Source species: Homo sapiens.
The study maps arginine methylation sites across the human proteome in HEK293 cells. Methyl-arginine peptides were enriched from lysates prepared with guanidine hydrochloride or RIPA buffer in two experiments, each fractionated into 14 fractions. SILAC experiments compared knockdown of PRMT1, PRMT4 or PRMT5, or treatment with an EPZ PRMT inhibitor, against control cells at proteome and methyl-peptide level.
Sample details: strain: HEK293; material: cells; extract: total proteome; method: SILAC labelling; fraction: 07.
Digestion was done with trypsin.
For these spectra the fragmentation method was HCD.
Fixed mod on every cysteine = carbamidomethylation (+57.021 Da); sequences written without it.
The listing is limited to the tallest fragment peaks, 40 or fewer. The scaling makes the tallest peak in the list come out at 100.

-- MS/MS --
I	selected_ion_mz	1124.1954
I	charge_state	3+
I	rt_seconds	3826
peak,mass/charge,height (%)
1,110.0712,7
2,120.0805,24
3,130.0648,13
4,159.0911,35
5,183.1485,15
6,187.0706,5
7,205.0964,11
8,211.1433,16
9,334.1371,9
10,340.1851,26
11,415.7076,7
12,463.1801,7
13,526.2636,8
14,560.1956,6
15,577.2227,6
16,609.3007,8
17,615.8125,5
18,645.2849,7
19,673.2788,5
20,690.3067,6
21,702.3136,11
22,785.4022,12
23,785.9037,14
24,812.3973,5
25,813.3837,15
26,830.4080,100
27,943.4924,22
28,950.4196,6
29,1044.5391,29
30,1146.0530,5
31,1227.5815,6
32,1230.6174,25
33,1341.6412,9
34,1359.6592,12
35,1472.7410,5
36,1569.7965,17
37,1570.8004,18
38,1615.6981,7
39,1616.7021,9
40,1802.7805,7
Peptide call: FGEENIEVYHSYFWPLEWTIPSRDNNK
Est. probability: 0.99
Chemical formula: C157H216N38O46
Calculated monoisotopic mass: 3369.5731 Da
Explained intensity: 89%
Backbone bonds with an ion: 13 of 26
Protein: Thioredoxin reductase 1, cytoplasmic (TXNRD1, Q16881)
Protein positions: 544-570
Organism: Homo sapiens
Observed mass: 3369.564 Da
Fragment annotation:
830.4080 y7
415.7076 y7 2+
943.4924 y8
1044.5391 y9
1230.6174 y10
615.8125 y10 2+
1359.6592 y11
1472.7410 y12
1569.7965 y13
785.4022 y13 2+
205.0964 b2
334.1371 b3
463.1801 b4
577.2227 b5
690.3067 b6
1615.6981 b13
812.3973 y7-H2O
813.3837 y7-NH3
1341.6412 y11-H2O
560.1956 b5-NH3
673.2788 b6-NH3
183.1485 int(PL-CO)
187.0706 int(GE)
211.1433 int(PL)
340.1851 int(PLE)
526.2636 int(WPLE)
110.0712 Imm-H
120.0805 Imm-F
159.0911 Imm-W
785.9037 y13 2+ isotope
1570.8004 y13 isotope
1616.7021 b13 isotope